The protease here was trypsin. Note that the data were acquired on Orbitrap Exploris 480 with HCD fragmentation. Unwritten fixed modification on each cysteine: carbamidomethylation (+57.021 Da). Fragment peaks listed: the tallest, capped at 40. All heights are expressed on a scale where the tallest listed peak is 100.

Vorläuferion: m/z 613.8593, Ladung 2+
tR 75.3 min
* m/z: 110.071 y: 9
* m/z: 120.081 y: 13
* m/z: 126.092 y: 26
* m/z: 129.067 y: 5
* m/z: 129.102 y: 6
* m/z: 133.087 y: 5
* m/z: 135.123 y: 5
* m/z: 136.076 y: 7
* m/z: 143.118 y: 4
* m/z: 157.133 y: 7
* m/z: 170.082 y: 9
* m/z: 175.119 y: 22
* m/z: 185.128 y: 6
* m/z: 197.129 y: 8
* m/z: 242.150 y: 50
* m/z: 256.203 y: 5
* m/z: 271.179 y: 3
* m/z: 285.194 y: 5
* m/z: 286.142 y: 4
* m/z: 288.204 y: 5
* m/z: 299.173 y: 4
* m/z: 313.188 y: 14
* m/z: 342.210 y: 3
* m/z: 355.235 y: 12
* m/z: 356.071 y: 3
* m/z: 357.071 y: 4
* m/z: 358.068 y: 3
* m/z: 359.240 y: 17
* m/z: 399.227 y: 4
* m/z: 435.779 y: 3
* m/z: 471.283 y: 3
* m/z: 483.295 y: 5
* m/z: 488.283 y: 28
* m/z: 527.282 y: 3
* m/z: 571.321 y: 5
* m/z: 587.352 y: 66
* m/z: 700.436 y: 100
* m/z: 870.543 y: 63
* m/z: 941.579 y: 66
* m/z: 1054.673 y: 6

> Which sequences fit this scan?
GALAK(+86.00)LVEAIR
P(correct): 99%

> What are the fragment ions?
700.436 → y6
587.352 → y5
242.150 → b3
488.283 → y4
175.119 → y1
359.240 → y3
313.188 → b4
157.133 → AL-CO internal
185.128 → AL internal
288.204 → y2
129.067 → b2
285.194 → a4
399.227 → LAK(+86.00) internal
286.142 → AK(+86.00) internal
342.210 → y3-NH3
527.282 → b5
271.179 → y2-NH3

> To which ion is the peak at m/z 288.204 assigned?
Identity of m/z 288.204: y2 - the last 2 residues (IR), charge 1+.

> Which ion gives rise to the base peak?
The ion y6 accounts for m/z 700.436: the last 6 residues (LVEAIR), charge 1+.

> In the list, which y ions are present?
y1, y2, y3, y4, y5 and y6.